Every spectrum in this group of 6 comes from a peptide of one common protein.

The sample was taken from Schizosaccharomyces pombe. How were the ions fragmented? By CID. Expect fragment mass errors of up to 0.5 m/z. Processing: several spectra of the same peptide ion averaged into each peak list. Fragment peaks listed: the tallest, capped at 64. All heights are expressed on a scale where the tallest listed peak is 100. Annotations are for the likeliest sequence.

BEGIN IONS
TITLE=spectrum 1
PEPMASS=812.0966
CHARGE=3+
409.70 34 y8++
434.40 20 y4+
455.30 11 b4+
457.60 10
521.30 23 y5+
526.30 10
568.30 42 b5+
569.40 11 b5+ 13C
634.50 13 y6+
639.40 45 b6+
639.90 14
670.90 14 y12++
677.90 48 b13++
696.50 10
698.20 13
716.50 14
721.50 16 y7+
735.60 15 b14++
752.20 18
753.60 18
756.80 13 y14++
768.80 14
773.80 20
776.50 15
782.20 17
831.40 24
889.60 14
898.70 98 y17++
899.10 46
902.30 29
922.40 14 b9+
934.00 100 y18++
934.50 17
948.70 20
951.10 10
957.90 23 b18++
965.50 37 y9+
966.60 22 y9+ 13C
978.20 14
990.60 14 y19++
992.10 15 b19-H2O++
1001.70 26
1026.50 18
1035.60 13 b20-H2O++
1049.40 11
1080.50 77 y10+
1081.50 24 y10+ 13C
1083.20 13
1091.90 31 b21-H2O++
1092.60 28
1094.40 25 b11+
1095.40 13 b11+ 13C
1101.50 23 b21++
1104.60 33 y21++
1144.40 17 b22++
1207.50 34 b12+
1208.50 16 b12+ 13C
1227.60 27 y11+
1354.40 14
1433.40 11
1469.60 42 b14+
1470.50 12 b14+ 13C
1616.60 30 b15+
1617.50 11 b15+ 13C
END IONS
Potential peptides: {"LILDIAPDAGDLFDFPSLSSISK": "very high"}

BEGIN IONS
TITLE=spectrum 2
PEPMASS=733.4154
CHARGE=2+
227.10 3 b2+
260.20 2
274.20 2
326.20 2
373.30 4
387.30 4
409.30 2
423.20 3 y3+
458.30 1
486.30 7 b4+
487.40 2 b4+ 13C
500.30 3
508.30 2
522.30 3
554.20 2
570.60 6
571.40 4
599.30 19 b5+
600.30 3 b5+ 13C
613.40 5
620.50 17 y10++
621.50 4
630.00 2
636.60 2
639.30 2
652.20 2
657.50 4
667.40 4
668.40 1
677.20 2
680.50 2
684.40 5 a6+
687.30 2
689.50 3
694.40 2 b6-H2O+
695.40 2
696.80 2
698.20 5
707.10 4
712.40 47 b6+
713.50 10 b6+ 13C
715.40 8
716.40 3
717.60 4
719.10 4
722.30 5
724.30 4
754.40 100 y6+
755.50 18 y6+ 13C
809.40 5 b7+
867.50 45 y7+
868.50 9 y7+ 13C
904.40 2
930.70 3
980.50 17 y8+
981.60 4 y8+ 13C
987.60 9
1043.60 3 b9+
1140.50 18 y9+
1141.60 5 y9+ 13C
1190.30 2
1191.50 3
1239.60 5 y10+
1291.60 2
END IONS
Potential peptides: {"ILVC[Carbamidomethyl]ILPSFFTR": "very high"}

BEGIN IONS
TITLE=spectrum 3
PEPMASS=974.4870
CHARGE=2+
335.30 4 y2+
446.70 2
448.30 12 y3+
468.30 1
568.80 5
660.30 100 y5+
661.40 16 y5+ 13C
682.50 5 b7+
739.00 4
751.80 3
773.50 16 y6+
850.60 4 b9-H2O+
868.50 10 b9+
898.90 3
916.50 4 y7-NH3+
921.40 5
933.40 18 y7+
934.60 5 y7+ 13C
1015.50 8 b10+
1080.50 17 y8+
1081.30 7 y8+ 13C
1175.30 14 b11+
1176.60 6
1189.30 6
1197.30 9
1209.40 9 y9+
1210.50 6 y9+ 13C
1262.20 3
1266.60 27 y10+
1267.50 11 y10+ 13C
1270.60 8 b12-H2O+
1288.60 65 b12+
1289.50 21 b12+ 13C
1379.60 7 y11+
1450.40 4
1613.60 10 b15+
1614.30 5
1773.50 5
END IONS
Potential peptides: {"LVVDAALGEFC[Carbamidomethyl]IPDIC[Carbamidomethyl]R": "very high"}

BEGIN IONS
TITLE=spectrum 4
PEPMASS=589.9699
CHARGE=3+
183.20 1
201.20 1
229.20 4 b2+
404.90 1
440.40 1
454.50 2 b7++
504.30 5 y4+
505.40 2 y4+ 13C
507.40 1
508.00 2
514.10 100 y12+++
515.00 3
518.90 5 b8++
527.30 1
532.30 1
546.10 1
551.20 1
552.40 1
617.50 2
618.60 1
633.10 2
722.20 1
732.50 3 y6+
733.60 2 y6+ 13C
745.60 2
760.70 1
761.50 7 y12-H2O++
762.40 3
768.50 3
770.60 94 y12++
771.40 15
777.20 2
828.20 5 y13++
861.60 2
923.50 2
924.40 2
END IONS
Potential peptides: {"LDPDRYFEDIPFIK": "very high"}

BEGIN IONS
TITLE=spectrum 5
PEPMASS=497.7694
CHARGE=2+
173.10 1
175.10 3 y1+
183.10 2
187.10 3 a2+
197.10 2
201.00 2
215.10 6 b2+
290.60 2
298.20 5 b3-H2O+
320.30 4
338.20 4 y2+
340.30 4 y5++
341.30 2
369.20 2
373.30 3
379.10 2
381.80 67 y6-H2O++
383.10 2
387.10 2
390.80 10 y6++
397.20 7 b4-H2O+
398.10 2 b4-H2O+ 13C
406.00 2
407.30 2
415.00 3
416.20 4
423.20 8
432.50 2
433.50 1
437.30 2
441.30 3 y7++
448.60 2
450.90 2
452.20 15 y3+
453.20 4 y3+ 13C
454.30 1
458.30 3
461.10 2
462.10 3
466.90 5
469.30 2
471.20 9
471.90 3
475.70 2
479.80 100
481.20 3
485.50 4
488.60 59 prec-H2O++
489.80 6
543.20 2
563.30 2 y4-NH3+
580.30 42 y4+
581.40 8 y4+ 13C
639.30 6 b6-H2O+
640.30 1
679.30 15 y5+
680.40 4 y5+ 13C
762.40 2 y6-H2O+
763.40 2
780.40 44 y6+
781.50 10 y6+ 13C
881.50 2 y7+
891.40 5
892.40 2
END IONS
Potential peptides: {"LTTVQNYR": "very high"}

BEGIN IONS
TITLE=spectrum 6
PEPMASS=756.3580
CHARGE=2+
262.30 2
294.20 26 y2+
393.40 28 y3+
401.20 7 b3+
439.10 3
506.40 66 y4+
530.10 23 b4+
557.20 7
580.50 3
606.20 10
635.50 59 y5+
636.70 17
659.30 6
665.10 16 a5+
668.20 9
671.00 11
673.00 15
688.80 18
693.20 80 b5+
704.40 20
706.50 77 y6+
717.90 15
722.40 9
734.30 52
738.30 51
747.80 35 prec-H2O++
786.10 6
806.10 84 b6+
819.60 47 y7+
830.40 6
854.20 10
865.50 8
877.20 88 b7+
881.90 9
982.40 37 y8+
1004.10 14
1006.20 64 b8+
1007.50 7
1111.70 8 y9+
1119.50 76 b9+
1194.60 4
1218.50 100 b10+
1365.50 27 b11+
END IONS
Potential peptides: {"Q[Gln->pyro-Glu]EC[Carbamidomethyl]EYLAEIVFK": "very high"}

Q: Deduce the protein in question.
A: Uncharacterized helicase C694.02 (SPAC694.02, Q9P7T8).